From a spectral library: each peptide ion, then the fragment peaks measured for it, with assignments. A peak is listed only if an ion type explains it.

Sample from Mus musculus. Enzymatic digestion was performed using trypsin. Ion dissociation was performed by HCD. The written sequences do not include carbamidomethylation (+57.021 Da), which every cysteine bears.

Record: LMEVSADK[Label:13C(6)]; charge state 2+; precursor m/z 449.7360
(102.055,38) imm E; (104.053,427) imm M; (131.082,23) SA-CO internal; (135.122,306) y1-H2O
(136.106,209) y1-NH3; (153.133,264) y1; (159.076,48) SA internal; (159.113,31) VS-CO internal
(187.108,35) VS internal; (201.124,232) EV-CO internal; (211.107,35) EV-H2O internal; (217.137,1000) a2
(229.118,114) EV internal; (233.095,88) ME-CO internal; (245.131,171) b2; (250.149,104) y2-H2O
(261.090,300) ME internal; (268.160,544) y2; (274.102,160) SAD internal; (298.140,192) EVS-H2O internal
(316.149,39) EVS internal; (339.197,242) y3; (360.157,38) MEV internal; (373.173,40) VSAD internal
(374.174,92) b3; (426.229,638) y4; (525.297,322) y5; (636.329,202) y6-H2O
(654.340,629) y6; (785.378,300) y7
Confidence: high, 99%

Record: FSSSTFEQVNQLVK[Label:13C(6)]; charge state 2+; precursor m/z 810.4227
(101.071,46) imm Q; (120.081,1000) imm F; (135.122,76) y1-H2O; (136.107,79) y1-NH3
(153.133,207) y1; (207.113,244) a2; (217.097,208) b2-H2O; (235.108,225) b2
(240.098,58) EQ-H2O internal; (243.108,187) NQ internal; (249.123,47) TF internal; (252.202,58) y2
(258.109,134) EQ internal; (304.129,175) b3-H2O; (322.139,57) b3; (342.177,55) QVN internal
(356.193,138) NQL internal; (365.285,73) y3; (455.263,44) VNQL internal; (476.315,53) y4-NH3
(493.342,45) y4; (504.244,48) FEQV internal; (607.386,214) y5; (706.451,167) y6
(817.483,73) y7-NH3; (834.510,187) y7; (963.559,280) y8; (1110.626,130) y9
(1211.658,54) y10
Confidence: high, 99%

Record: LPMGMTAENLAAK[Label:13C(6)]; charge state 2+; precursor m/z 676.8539
(102.055,46) imm E; (104.053,404) imm M; (135.122,480) y1-H2O; (136.106,281) y1-NH3
(153.133,473) y1; (183.149,635) a2; (206.159,50) y2-H2O; (211.144,550) b2
(224.170,474) y2; (286.122,586) PMG internal; (295.207,334) y3; (299.171,52) NLA internal
(302.134,49) TAE internal; (315.130,54) AEN internal; (324.174,117) b3-H2O; (399.205,110) b4
(408.292,167) y4; (416.176,54) TAEN internal; (417.162,92) PMGM internal; (428.215,86) AENL internal
(518.208,43) PMGMT internal; (522.334,131) y5; (620.311,257) y12^2+; (651.377,160) y6
(702.328,43) b7; (722.411,279) y7; (823.461,532) y8; (831.378,33) b8
(945.417,195) b9; (954.503,193) y9; (1011.523,1000) y10; (1142.563,536) y11
(1239.606,35) y12
Confidence: high, 99%

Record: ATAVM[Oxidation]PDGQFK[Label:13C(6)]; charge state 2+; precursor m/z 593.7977
(101.071,97) imm Q; (120.081,111) imm F; (135.122,195) y1-H2O; (136.106,89) y1-NH3
(143.118,266) AV-CO internal; (145.097,248) a2; (153.133,164) y1; (155.082,722) b2-H2O
(171.113,164) AV internal; (173.092,309) b2; (186.087,90) GQ internal; (213.087,72) PD internal
(226.119,1000) b3-H2O; (244.129,201) b3; (247.111,75) VM[Oxidation] internal; (254.150,31) TAV-H2O internal
(270.108,55) PDG internal; (272.160,74) TAV internal; (282.190,30) y2-H2O; (300.202,166) y2
(301.114,24) DGQ internal; (315.202,190) a4; (318.148,86) AVM[Oxidation] internal; (325.188,29) b4-H2O
(343.197,97) b4; (349.185,26) y6^2+; (390.702,73) y7-CH4SO^2+; (398.167,222) PDGQ internal
(410.249,33) y3-H2O; (411.233,27) y3-NH3; (422.700,30) y7^2+; (426.235,60) b5-CH4SO
(485.281,451) y4; (545.237,53) PDGQF internal; (600.308,84) y5; (679.347,62) y6-H2O
(680.337,48) y6-NH3; (697.361,954) y6; (780.399,314) y7-CH4SO; (826.380,21) y7-H2O
(844.397,195) y7; (879.464,77) y8-CH4SO; (943.462,27) y8; (950.503,55) y9-CH4SO
(1014.498,55) y9
Confidence: high, 99%